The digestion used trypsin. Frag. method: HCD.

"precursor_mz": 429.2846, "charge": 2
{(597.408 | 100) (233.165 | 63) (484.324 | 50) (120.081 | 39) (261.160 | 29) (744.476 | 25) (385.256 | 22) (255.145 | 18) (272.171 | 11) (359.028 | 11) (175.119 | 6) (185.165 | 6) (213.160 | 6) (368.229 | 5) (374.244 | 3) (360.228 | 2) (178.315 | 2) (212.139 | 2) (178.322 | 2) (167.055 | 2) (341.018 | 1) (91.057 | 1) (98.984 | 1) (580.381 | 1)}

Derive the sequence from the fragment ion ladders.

Precursor m/z 429.2846, charge 2+, neutral mass 856.555 Da.

The y series is read from the C-terminus and starts from water plus a proton (19.018):
y1 175.119: +156.101 = R
y2 272.171: +97.052 = P
y3 385.256: +113.085 = L/I
y4 484.324: +99.068 = V
y5 597.408: +113.084 = L/I
y6 744.476: +147.068 = F
Mass difference, last y ion to MH+: 113.09 = L/I

b series read N-terminus first; origin at a proton (1.007):
b2 261.160: +260.153 = a mass that would fit F + L/I
b3 374.244: +113.084 = L/I

LFLVLPR, calculated mass 856.553 Da, is the peptide that was matched. Caveat: nothing in these steps tells L from I.

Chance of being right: 0.99
Assigned peaks:
  175.119 y1
  272.171 y2
  385.256 y3
  484.324 y4
  597.408 y5
  744.476 y6
  261.160 b2
  374.244 b3
  255.145 y2-NH3
  368.229 y3-NH3
  580.381 y5-NH3
  233.165 a2
  185.165 LV-CO internal
  213.160 LV internal
  360.228 FLV internal
  120.081 immonium F